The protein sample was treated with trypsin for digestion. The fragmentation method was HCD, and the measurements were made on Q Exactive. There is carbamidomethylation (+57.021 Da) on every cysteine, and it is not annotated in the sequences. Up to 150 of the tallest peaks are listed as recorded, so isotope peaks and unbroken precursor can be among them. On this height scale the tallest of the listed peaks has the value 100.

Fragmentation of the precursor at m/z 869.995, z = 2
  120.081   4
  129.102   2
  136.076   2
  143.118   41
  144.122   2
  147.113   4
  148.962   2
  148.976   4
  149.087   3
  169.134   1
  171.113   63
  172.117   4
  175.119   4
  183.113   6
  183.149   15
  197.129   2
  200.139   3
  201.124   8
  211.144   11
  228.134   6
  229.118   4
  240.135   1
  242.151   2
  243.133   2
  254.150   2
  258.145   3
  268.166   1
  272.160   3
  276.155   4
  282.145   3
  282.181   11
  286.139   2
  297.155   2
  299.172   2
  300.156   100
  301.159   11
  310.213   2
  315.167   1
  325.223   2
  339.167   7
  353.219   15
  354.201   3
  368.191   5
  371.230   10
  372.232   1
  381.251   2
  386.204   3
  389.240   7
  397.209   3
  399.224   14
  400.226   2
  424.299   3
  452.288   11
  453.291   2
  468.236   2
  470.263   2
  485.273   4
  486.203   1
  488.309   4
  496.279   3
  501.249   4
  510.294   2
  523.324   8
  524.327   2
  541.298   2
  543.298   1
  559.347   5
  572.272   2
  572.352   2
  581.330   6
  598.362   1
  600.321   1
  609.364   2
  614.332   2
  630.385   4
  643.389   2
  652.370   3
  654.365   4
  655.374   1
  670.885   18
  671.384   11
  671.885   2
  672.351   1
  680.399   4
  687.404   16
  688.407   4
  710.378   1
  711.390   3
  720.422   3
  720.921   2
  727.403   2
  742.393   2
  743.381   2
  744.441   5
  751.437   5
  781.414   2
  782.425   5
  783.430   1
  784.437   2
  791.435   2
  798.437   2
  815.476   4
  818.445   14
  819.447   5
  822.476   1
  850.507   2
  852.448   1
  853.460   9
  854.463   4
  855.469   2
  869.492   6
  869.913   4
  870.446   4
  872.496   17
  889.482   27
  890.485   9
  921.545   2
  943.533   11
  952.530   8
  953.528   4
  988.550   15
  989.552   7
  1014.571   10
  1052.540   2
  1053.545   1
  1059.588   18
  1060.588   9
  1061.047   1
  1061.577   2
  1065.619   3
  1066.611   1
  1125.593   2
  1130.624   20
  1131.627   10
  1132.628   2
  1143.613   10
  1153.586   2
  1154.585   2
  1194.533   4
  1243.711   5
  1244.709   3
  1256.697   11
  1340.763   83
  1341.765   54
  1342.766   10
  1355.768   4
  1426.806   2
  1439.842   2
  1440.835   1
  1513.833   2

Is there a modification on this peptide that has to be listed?
None.

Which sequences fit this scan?
1. GIEVPIAAVAMGAAVIEK: very high, 99%

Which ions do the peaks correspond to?
y1 (147.113) | y2 (276.155) | y3 (389.240) | y4 (488.309) | y5 (559.347) | y6 (630.385) | y7 (687.404) | y8 (818.445) | y9 (889.482) | y10 (988.550) | y11 (1059.588) | y12 (1130.624) | y13 (1243.711) | y14 (1340.763) | y14^2+ (670.885) | y15 (1439.842) | y15^2+ (720.422) | b2 (171.113) | b3 (300.156) | b4 (399.224) | b5 (496.279) | b6 (609.364) | b7 (680.399) | b8 (751.437) | b9 (850.507) | b10 (921.545) | y1-H2O (129.102) | y2-H2O (258.145) | y3-H2O (371.230) | b3-H2O (282.145) | a2 (143.118) | a3 (272.160) | internal VP-CO (169.134) | internal PI-CO (183.149) | internal VP (197.129) | internal EV-CO (201.124) | internal PI (211.144) | internal EV (229.118) | internal AAV (242.151) | internal IE (243.133) | internal PIA (282.181) | internal GAAV (299.172) | internal VPI (310.213) | internal PIAA (353.219) | internal VPIA (381.251) | internal PIAAV (452.288) | internal PIAAVA (523.324) | a2 M+1 (144.122) | b2 M+1 (172.117) | b3 M+1 (301.159) | y3-H2O M+1 (372.232) | b4 M+1 (400.226) | internal PIAAV M+1 (453.291) | internal PIAAVA M+1 (524.327) | y14^2+ M+1 (671.384) | y14^2+ M+2 (671.885) | y7 M+1 (688.407) | y15^2+ M+1 (720.921) | y8 M+1 (819.447) | y9 M+1 (890.485) | y10 M+1 (989.552) | y11 M+1 (1060.588) | y12 M+1 (1131.627) | y12 M+2 (1132.628) | y13 M+1 (1244.709) | y14 M+1 (1341.765) | y14 M+2 (1342.766) | y15 M+1 (1440.835)

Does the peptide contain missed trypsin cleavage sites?
The peptide contains none.

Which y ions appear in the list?
y1, y2, y3, y4, y5, y6, y7, y8, y9, y10, y11, y12, y13, y14 and y15.

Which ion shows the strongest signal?
The peak at m/z 300.156 is b3: the first 3 residues (GIE), charge 1+.

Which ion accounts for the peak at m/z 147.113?
m/z 147.113 = y1; the last residue (K), charge 1+.